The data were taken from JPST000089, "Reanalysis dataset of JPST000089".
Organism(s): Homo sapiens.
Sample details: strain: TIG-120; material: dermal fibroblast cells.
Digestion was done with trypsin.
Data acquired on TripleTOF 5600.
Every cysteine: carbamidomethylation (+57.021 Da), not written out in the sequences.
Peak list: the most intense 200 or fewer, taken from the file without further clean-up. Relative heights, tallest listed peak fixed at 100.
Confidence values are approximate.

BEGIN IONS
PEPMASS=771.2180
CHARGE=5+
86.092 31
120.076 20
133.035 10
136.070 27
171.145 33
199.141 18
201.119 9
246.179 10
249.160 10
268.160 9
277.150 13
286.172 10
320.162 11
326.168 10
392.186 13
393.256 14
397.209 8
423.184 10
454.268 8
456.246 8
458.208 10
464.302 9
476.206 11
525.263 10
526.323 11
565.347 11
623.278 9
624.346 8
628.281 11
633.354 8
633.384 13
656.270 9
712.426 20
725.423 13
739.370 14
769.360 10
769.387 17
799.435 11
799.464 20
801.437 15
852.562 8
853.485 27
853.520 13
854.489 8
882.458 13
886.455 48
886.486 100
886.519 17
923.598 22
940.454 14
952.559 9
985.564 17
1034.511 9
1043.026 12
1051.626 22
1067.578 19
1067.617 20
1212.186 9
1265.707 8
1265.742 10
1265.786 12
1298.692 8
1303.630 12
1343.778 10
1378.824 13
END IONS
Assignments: 246.179 y2 +VK | 393.256 y3 +F | 464.302 y4 +A | 565.347 y5 +T | 712.426 y6 +F | 799.435 y7 +S | 886.455 y8 +S | 985.564 y9 +V | 1043.026 y19++ | 199.141 b2 +VV | 286.172 b3 +S | 852.562 b8 | 923.598 b9 +A | 1051.626 b10 +Q | 526.323 b10++ | 1265.707 b12 +VD | 633.354 b12++ | 1378.824 b13 +L | 1212.186 b22++ | 1298.692 y12-H2O | 1034.511 y19-NH3++ | 268.160 b3-H2O | 624.346 b12-H2O++ | 171.145 a2 | 320.162 internal FTA | 392.186 internal DLY | 397.209 internal PEVA | 454.268 internal KPEV | 456.246 internal QVDL
Suggested sequence: VVSLKPEVAQVDLYILGQADHFIGNCVSSFTAFVK - 90%
Calculated monoisotopic mass: 3850.9968 Da | Precursor mass error: +14.7 ppm | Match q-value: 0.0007 | Order not fixed by the main ion series: L4-V8, V11-D12, Y14-L16, G17-F22, I23-C26, V34-K35